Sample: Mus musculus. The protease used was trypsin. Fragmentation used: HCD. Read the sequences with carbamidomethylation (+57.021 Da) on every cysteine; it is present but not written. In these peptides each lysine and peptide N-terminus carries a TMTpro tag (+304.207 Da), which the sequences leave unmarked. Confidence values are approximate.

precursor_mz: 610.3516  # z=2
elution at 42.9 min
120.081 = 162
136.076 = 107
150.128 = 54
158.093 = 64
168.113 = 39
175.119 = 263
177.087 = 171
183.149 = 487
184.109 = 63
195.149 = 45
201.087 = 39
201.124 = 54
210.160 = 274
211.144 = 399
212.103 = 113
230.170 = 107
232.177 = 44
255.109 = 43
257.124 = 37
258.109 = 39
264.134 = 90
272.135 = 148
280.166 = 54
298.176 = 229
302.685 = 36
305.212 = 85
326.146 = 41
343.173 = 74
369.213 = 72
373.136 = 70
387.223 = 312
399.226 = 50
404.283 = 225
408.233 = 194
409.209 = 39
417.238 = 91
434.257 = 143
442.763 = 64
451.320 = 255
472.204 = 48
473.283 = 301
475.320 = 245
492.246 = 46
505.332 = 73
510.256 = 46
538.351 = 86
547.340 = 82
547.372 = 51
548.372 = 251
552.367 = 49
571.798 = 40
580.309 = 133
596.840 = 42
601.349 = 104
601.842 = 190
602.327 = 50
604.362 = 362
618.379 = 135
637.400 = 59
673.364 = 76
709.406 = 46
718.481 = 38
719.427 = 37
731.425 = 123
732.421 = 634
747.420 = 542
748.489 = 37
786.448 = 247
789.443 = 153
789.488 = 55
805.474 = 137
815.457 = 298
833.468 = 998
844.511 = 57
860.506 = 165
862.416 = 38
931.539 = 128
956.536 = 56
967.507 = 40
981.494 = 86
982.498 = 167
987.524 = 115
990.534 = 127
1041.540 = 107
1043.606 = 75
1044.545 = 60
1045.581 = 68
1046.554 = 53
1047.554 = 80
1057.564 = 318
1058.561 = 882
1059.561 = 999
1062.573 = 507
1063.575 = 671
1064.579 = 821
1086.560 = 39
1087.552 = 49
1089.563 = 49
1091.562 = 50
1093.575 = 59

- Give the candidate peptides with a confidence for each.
  * ELAELANR (prob. 0.99)

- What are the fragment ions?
  158.093 [y1-NH3], 175.119 [y1], 272.135 [y2-NH3], 305.212 [whole tag], 343.173 [y3-NH3], 434.257 [b1], 473.283 [y4], 547.340 [b2], 601.349 [parent-H2O(2+)], 601.842 [parent-NH3(2+)], 602.327 [y5], 618.379 [b3], 673.364 [y6], 719.427 [a4], 747.420 [b4], 786.448 [y7], 860.506 [b5], 931.539 [b6], 1045.581 [b7]

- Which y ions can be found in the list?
  y1, y4, y5, y6 and y7.

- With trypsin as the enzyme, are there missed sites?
  None.

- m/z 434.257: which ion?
  The peak at m/z 434.257 is b1: the first residue (E), charge 1+.